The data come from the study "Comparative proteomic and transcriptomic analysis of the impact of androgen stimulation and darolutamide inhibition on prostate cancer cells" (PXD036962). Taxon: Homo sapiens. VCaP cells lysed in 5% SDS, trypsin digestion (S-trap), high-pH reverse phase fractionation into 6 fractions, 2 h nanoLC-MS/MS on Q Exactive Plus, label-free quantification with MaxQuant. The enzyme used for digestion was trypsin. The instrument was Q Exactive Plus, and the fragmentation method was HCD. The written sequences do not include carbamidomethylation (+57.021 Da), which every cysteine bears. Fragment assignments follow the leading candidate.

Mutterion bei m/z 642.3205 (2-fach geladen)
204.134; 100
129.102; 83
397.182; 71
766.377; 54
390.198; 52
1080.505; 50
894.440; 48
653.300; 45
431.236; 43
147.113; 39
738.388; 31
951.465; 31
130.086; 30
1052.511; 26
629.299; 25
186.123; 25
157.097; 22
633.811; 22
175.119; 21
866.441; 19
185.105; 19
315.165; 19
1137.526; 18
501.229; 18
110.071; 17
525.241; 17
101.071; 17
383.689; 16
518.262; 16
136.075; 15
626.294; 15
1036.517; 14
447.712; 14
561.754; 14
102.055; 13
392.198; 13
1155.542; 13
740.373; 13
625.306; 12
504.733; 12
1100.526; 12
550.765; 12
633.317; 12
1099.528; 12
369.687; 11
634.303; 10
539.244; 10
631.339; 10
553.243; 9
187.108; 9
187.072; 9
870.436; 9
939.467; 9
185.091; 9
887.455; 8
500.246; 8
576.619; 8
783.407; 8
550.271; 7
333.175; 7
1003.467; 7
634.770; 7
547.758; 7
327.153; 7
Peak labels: 147.113 is y1 +K, 204.134 is y2 +G, 333.175 is y3 +E, 390.198 is y4 +G, 631.339 is y6 +LQ, 887.455 is y8 +QQ, 1099.528 is y10 +PD, 550.271 is y10 2+, 185.105 is b1 +[Formyl]-R, 397.182 is b3 +PD, 525.241 is b4 +Q, 653.300 is b5 +Q, 327.153 is b5 2+, 766.377 is b6 +L, 894.440 is b7 +Q, 951.465 is b8 +G, 1080.505 is b9 +E, 1137.526 is b10 +G, 129.102 is y1-H2O, 130.086 is y1-NH3, 186.123 is y2-H2O, 187.108 is y2-NH3, 315.165 is y3-H2O, 500.246 is y5-H2O, 501.229 is y5-NH3, 870.436 is y8-NH3, 625.306 is a5, 738.388 is a6, 866.441 is a7, 1052.511 is a9, 633.317 is p-H2O 2+, 633.811 is p-NH3 2+, 187.072 is int(GE), 101.071 is Q immonium, 102.055 is E immonium, 1100.526 is y10 M+1
Likeliest peptide: [Formyl]-RPDQQLQGEGK
Confidence: 0.90
Chemical formula: C52H86N18O20
Precursor error: -0.1 ppm
Explained intensity: 71%
Backbone bonds with an ion: 9 of 10
Taxon: Homo sapiens
Measured neutral mass: 1282.626 Da